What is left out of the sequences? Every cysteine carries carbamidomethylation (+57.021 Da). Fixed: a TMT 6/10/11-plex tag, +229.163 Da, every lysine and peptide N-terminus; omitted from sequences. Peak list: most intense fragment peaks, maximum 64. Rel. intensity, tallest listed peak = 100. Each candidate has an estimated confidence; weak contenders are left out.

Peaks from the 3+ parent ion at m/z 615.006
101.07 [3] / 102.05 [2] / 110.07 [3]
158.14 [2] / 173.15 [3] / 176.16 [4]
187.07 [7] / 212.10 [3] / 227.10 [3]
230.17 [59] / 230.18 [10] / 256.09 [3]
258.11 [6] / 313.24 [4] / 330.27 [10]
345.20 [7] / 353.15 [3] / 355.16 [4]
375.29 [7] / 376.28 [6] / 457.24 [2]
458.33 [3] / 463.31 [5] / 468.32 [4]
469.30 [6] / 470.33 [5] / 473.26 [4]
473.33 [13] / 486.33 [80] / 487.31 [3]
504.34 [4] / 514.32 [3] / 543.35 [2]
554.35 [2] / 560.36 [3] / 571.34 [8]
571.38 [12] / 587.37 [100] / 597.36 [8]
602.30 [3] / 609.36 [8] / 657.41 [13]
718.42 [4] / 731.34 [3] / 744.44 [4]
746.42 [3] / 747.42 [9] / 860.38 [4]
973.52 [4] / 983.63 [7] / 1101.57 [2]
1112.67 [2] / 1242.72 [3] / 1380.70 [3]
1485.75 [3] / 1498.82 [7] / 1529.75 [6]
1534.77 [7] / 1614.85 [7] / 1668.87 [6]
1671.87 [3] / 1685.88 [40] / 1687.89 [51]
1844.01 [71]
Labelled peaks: 376.28 [y1], 463.31 [y2], 983.63 [y4], 1112.67 [y5], 1498.82 [y8], 345.20 [b1], 473.26 [b2], 602.30 [b3], 731.34 [b4], 860.38 [b5], 1380.70 [b7], 101.07 [immonium Q], 102.05 [immonium E], 230.17 [intact tag]
Proposed peptides:
1. DQEEEYKSK | 90%
Cleavages seen: 7 of 8; Source protein: Keratin, type II cytoskeletal 78 (KRT78, Q8N1N4); Position in protein: 192-200; Protein's organism: Homo sapiens; Neutral mass: 1841.996 Da; Residues the ladder does not order: Y6-K7

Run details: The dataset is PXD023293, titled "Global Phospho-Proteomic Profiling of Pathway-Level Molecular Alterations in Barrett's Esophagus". Species sampled: Homo sapiens. Recorded for this sample: material: esophageal biopsy; multiplexed: Barrett's esophagus, paired adjacent normal and non-Barrett's control biopsies. Protein cleavage by trypsin. For these measurements the instrument was Q Exactive HF-X. Processing: isotope clusters collapsed and converted to charge 1; other peaks left as measured.